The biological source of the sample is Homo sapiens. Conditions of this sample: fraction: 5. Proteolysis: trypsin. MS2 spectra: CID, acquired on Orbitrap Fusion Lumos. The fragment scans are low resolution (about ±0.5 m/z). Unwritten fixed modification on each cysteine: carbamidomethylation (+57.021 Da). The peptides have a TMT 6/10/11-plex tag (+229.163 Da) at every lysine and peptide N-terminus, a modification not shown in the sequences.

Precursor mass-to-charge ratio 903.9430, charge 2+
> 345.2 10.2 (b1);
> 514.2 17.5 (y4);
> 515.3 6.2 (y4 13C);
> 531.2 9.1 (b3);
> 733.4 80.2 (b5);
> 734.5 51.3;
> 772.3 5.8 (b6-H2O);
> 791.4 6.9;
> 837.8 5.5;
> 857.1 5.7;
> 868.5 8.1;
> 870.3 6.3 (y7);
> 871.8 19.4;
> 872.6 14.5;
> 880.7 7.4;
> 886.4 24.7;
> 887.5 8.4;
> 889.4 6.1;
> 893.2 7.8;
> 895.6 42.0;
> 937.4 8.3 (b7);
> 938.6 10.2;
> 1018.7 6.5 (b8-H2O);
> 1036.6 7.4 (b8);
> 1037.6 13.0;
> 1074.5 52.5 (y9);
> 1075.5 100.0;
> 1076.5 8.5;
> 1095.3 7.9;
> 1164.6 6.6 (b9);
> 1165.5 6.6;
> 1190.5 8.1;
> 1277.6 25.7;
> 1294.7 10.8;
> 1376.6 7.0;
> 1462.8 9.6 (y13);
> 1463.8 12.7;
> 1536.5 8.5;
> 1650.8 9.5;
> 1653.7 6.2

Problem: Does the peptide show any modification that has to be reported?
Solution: No.

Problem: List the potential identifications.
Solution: DSVSDGFVQENQPR
Estimated probability: 0.99
Other possibilities: n/a

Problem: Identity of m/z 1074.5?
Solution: m/z 1074.5 is identified as y9, representing the last 9 residues (GFVQENQPR), charge 1+.

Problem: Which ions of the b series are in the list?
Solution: b1, b3, b5, b7, b8 and b9.

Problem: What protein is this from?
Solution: Serine/threonine-protein kinase Nek4 (NEK4, P51957), residues 376 to 389.